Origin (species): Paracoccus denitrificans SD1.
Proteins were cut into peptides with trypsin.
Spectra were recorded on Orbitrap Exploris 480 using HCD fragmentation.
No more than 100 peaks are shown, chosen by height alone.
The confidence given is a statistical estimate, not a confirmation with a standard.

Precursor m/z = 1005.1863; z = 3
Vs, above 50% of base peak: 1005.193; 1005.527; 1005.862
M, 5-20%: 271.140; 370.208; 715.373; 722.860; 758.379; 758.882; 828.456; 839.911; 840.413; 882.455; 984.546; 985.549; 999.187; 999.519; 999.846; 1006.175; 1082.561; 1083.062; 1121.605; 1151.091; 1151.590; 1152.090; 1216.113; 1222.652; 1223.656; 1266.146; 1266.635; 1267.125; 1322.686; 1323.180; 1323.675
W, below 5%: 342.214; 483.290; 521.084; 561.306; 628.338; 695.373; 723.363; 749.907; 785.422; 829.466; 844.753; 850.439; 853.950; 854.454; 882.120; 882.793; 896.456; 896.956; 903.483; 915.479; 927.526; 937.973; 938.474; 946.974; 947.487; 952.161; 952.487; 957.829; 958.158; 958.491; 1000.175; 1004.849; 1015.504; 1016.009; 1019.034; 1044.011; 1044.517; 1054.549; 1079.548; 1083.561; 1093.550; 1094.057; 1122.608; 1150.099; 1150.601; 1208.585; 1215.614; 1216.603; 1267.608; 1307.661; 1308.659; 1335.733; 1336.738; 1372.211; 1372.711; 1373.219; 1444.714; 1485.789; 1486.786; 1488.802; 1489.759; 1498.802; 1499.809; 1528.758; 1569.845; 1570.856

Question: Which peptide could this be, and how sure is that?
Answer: AAQVLTEHGATEVHAYITHGVLSGPAVER
Confidence: 0.99

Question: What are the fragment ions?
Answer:
m/z 628.338: y6+
m/z 715.373: y7+
m/z 828.456: y8+
m/z 927.526: y9+
m/z 984.546: y10+
m/z 1121.605: y11+
m/z 561.306: y11++
m/z 1222.652: y12+
m/z 1335.733: y13+
m/z 1498.802: y14+
m/z 749.907: y14++
m/z 1569.845: y15+
m/z 785.422: y15++
m/z 853.950: y16++
m/z 903.483: y17++
m/z 1082.561: y21++
m/z 1151.091: y22++
m/z 1215.614: y23++
m/z 1266.146: y24++
m/z 1322.686: y25++
m/z 1372.211: y26++
m/z 957.829: y27+++
m/z 271.140: b3+
m/z 370.208: b4+
m/z 483.290: b5+
m/z 850.439: b8+
m/z 1079.548: b11+
m/z 1208.585: b12+
m/z 1307.661: b13+
m/z 1444.714: b14+
m/z 722.860: b14++
m/z 758.379: b15++
m/z 839.911: b16++
m/z 896.456: b17++
m/z 946.974: b18++
m/z 1015.504: b19++
m/z 1044.011: b20++
m/z 1093.550: b21++
m/z 1150.099: b22++
m/z 695.373: b7-H2O+
m/z 937.973: b18-H2O++
m/z 342.214: a4+
m/z 999.187: precursor-H2O+++
m/z 1005.193: precursor+++
m/z 723.363: b14++ iso1
m/z 758.882: b15++ iso1
m/z 829.466: y8+ iso1
m/z 840.413: b16++ iso1
m/z 854.454: y16++ iso1
m/z 896.956: b17++ iso1
m/z 938.474: b18-H2O++ iso1
m/z 958.158: y27+++ iso1
m/z 958.491: y27+++ iso2
m/z 985.549: y10+ iso1
m/z 999.519: precursor-H2O+++ iso1
m/z 999.846: precursor-H2O+++ iso2
m/z 1000.175: precursor-H2O+++ iso3
m/z 1005.527: precursor+++ iso1
m/z 1005.862: precursor+++ iso2
m/z 1016.009: b19++ iso1
m/z 1044.517: b20++ iso1
m/z 1083.062: y21++ iso1
m/z 1083.561: y21++ iso2
m/z 1094.057: b21++ iso1
m/z 1122.608: y11+ iso1
m/z 1150.601: b22++ iso1
m/z 1151.590: y22++ iso1
m/z 1152.090: y22++ iso2
m/z 1216.113: y23++ iso1
m/z 1223.656: y12+ iso1
m/z 1308.659: b13+ iso1
m/z 1323.180: y25++ iso1
m/z 1323.675: y25++ iso2
m/z 1336.738: y13+ iso1
m/z 1372.711: y26++ iso1
m/z 1373.219: y26++ iso2
m/z 1499.809: y14+ iso1
m/z 1570.856: y15+ iso1